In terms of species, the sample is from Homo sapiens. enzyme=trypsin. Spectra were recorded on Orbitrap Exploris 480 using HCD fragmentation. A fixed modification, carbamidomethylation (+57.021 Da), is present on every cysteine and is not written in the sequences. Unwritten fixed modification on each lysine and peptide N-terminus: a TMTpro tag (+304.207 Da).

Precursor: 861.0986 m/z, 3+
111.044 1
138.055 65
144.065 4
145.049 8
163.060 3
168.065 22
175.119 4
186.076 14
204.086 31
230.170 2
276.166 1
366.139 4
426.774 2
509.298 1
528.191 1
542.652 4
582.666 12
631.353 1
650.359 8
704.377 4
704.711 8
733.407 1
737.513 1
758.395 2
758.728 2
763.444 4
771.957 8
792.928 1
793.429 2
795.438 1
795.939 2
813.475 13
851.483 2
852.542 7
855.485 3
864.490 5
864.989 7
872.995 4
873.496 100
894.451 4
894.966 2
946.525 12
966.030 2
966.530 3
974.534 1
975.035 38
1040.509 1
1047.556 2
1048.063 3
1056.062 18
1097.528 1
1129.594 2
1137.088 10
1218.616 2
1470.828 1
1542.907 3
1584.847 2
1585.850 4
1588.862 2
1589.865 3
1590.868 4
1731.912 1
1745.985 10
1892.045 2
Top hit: KDN[Glycan:HexNAc2Hex3Fuc1]TTVTR, probable, 90%
PTMs: an N-glycan of composition HexNAc2Hex3Fuc1 on N3
Formula: C93[13C]14H183N17[15N]4O50
Precursor error: -1.3 ppm
Bonds covered: 4 of 7
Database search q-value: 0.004
From protein: Lysosome-associated membrane glycoprotein 1 (LAMP1, P11279)
Taxon: Homo sapiens
Neutral mass: 2580.274 Da
Order taken from the database: N3-V6
Peak annotations: 175.119 y1 | 276.166 y2 | 737.513 b1 | 852.542 b2 | 426.774 b2 2+ | 138.055 HexNAc fragment oxonium | 144.065 HexNAc fragment oxonium | 168.065 HexNAc-2H2O oxonium | 186.076 HexNAc-H2O oxonium | 204.086 HexNAc oxonium | 366.139 HexHexNAc oxonium | 528.191 Hex2HexNAc oxonium | 582.666 Y1 3+ | 631.353 Y1+Fuc 3+ | 650.359 Y2 3+ | 704.377 Y3 3+ | 758.395 Y4 3+ | 771.957 Y0 2+ | 873.496 Y1 2+ | 946.525 Y1+Fuc 2+ | 975.035 Y2 2+ | 1048.063 Y2+Fuc 2+ | 1056.062 Y3 2+ | 1137.088 Y4 2+ | 1542.907 Y0 | 1745.985 Y1 | 1892.045 Y1+Fuc | 704.711 Y3 3+ isotope | 758.728 Y4 3+ isotope